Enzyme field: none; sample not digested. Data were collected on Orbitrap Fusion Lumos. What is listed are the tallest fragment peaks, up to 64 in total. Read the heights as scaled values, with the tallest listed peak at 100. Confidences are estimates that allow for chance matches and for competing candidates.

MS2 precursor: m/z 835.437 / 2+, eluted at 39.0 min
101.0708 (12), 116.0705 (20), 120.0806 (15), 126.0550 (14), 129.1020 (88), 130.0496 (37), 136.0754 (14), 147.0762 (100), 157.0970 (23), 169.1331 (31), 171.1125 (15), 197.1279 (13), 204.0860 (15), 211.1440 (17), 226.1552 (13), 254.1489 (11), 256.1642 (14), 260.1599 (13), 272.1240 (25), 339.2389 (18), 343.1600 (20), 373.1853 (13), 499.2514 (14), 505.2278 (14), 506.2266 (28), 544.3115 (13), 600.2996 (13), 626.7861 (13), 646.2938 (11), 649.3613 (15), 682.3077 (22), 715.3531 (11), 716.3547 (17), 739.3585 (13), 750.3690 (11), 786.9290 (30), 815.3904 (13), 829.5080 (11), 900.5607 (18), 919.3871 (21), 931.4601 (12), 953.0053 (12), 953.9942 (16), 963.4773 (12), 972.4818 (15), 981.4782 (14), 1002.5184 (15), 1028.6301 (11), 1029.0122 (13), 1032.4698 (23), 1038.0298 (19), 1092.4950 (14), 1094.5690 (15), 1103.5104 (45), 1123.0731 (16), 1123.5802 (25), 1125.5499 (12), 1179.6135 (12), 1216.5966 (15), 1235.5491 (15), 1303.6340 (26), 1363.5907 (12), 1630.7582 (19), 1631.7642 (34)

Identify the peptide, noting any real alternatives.
IGPVSIAIDASHQSFQ
Chance of being right: 90%

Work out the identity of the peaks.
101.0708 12 imm(Q)
116.0705 20 n/a
120.0806 15 imm(F)
126.0550 14 n/a
129.1020 88 n/a
130.0496 37 y1-NH3
136.0754 14 n/a
147.0762 100 y1
157.0970 23 n/a
169.1331 31 n/a
171.1125 15 b2
197.1279 13 n/a
204.0860 15 n/a
211.1440 17 n/a
226.1552 13 n/a
254.1489 11 int GPV
256.1642 14 n/a
260.1599 13 n/a
272.1240 25 n/a
339.2389 18 n/a
343.1600 20 n/a
373.1853 13 n/a
499.2514 14 n/a
505.2278 14 n/a
506.2266 28 n/a
544.3115 13 n/a
600.2996 13 n/a
626.7861 13 n/a
646.2938 11 y5
649.3613 15 n/a
682.3077 22 n/a
715.3531 11 n/a
716.3547 17 n/a
739.3585 13 n/a
750.3690 11 y14²⁺
786.9290 30 n/a
815.3904 13 n/a
829.5080 11 n/a
900.5607 18 n/a
919.3871 21 y8
931.4601 12 n/a
953.0053 12 n/a
953.9942 16 n/a
963.4773 12 n/a
972.4818 15 n/a
981.4782 14 n/a
1002.5184 15 n/a
1028.6301 11 n/a
1029.0122 13 n/a
1032.4698 23 y9
1038.0298 19 n/a
1092.4950 14 n/a
1094.5690 15 n/a
1103.5104 45 y10
1123.0731 16 n/a
1123.5802 25 n/a
1125.5499 12 n/a
1179.6135 12 n/a
1216.5966 15 y11
1235.5491 15 n/a
1303.6340 26 y12
1363.5907 12 n/a
1630.7582 19 n/a
1631.7642 34 n/a